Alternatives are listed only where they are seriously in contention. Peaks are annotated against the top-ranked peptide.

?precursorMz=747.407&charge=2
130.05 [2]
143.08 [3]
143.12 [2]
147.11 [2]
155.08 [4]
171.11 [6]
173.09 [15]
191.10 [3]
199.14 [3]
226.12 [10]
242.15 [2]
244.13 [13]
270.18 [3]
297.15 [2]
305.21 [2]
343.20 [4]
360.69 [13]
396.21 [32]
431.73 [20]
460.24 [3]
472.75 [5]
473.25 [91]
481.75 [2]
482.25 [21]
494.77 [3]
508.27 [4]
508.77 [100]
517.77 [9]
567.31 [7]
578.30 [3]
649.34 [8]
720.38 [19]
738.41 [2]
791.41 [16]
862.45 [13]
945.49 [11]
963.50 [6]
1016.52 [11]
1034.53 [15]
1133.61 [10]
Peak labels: 720.38 is b5 | 791.41 is b6 | 1034.53 is b9 | 173.09 is y2-H2O | 244.13 is y3-H2O | 862.45 is b7 | 945.49 is b8-H2O | 1016.52 is b9-H2O | 1133.61 is b10 | 649.34 is b4 | 963.50 is b8 | 343.20 is y4-H2O | 578.30 is b3 | 270.18 is int(AVV) | 191.10 is y2 | 242.15 is int(VAA)
Peptide call: (itraq8)-GSEAAAATAVVAAT
Confidence: 99%
Calculated mass: 1492.8040 Da
Bond coverage: 9 of 13
From protein: Serpin 3 (A0A0A0U6U7)
Protein positions: 360-373
Observed mass: 1492.799 Da
Termini: one end was not made by the enzyme

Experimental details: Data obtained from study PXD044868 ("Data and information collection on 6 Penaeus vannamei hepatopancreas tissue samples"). Species of origin: Penaeus vannamei. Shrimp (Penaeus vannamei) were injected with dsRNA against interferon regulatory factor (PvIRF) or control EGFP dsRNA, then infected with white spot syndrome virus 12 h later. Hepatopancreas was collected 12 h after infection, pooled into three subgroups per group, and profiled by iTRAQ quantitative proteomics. Experimental condition: material: hepatopancreas; treatment: white spot syndrome virus infection; time: 12 h post infection. Protease used: trypsin. Instrument used: Q Exactive HF.